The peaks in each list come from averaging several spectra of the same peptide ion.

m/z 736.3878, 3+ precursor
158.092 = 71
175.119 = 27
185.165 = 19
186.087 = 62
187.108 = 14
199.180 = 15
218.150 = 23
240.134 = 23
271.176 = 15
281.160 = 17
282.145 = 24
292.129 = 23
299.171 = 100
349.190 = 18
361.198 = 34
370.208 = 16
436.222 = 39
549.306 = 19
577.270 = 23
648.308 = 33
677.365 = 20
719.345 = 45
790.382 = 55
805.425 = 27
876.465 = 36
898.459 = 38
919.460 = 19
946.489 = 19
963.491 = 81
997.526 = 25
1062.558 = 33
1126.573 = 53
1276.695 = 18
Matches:
1) NALANN(deam)GKFTLVSAQQLSMAK | 0.85
2) NALAN(deam)NGKFTLVSAQQLSMAK | 0.10
Formula: C95H159N27O31S | Share of listed intensity explained: 58%
What each peak is under the best match:
  218.150 y2
  349.190 y3
  436.222 y4
  549.306 y5
  677.365 y6
  805.425 y7
  876.465 y8
  963.491 y9
  1062.558 y10
  1276.695 y12
  186.087 b2
  299.171 b3
  370.208 b4
  281.160 b3-18
  282.145 b3-17
  158.092 a2
  271.176 a3
  187.108 int. VS

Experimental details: The sample was sourced from Escherichia coli. Precursors were fragmented using HCD.